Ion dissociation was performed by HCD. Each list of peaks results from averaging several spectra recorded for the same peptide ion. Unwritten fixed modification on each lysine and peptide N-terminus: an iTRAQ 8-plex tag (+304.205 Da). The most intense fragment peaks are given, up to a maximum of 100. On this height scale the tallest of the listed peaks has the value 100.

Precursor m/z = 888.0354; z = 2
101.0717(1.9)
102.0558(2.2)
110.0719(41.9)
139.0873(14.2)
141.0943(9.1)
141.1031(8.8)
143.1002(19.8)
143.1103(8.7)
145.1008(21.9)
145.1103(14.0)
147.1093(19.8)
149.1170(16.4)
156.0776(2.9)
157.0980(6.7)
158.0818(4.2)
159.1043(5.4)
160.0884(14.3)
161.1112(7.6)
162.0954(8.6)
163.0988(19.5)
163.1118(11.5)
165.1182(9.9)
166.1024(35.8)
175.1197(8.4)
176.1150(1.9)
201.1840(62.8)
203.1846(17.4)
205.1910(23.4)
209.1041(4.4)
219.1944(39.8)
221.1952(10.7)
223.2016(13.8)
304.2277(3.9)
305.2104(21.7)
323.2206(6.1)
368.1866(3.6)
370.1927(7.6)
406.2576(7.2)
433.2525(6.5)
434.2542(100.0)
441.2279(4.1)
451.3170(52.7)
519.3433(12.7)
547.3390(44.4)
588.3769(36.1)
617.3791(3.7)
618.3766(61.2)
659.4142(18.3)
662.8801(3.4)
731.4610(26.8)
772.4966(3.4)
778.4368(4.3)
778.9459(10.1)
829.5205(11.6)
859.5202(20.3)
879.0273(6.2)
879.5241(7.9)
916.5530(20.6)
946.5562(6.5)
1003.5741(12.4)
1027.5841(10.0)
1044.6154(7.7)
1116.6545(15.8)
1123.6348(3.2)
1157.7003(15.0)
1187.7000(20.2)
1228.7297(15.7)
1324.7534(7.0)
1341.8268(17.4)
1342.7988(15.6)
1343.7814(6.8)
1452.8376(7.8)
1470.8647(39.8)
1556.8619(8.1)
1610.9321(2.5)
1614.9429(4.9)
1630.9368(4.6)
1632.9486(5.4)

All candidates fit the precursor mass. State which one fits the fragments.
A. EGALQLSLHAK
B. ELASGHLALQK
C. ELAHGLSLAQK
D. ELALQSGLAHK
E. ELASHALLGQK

Choice D (ELALQSGLAHK). Ion types: b and y; matched: 11 for A, 9 for B, 9 for C, 21 for D and 9 for E.

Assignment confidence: confident
Marked peaks: 101.0717 [imm(Q)], 102.0558 [imm(E)], 110.0719 [imm(H)], 209.1041 [AH internal], 305.2104 [whole tag], 406.2576 [a1], 434.2542 [b1], 451.3170 [y1], 519.3433 [a2], 547.3390 [b2], 588.3769 [y2], 618.3766 [b3], 659.4142 [y3], 662.8801 [b10++], 731.4610 [b4], 772.4966 [y4], 829.5205 [y5], 859.5202 [b5], 879.0273 [precursor-H2O++], 879.5241 [precursor-NH3++], 916.5530 [y6], 946.5562 [b6], 1003.5741 [b7], 1027.5841 [y7-NH3], 1044.6154 [y7], 1116.6545 [b8], 1157.7003 [y8], 1187.7000 [b9], 1228.7297 [y9], 1324.7534 [b10], 1341.8268 [y10]